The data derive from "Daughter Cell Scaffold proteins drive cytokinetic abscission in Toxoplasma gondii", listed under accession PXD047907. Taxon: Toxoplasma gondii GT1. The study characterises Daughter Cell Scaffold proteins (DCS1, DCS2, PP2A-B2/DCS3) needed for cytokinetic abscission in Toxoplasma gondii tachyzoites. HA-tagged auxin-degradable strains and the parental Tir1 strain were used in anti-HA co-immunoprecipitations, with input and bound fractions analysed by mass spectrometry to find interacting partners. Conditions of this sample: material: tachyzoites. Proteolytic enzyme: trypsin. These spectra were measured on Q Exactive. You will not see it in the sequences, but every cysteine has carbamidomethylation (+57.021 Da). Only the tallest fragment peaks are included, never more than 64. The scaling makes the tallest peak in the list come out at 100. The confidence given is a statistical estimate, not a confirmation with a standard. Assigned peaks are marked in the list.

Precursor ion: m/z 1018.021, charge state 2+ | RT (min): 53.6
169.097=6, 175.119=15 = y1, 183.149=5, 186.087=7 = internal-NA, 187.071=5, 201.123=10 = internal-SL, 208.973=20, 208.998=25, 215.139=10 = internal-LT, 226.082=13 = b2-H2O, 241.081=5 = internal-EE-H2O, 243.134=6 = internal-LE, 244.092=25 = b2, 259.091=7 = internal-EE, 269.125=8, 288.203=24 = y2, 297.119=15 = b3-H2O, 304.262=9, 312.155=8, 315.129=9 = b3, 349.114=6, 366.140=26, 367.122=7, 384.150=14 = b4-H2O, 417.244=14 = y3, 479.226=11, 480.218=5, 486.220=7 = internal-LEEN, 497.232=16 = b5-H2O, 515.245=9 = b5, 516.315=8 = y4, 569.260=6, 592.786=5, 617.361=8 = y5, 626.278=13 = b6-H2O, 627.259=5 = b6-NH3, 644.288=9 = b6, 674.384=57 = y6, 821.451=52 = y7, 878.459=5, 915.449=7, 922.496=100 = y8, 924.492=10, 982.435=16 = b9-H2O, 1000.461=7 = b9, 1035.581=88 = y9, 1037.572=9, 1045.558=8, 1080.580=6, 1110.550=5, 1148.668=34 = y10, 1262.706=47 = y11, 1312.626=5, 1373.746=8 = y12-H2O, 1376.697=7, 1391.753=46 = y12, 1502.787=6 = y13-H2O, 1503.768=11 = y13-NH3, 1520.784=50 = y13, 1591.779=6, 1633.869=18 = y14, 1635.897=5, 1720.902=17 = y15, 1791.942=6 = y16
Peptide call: ENASLEENLLTFGTVELR 0.99
PTMs: none; Molecular formula: C88H143N23O32; Intensity explained: 78%; Cleavages seen: 16 of 17; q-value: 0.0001; From protein: Uncharacterized protein (TGGT1_230940, S7V277); Location: 574-591; Residues whose order the peaks leave open: E1-N2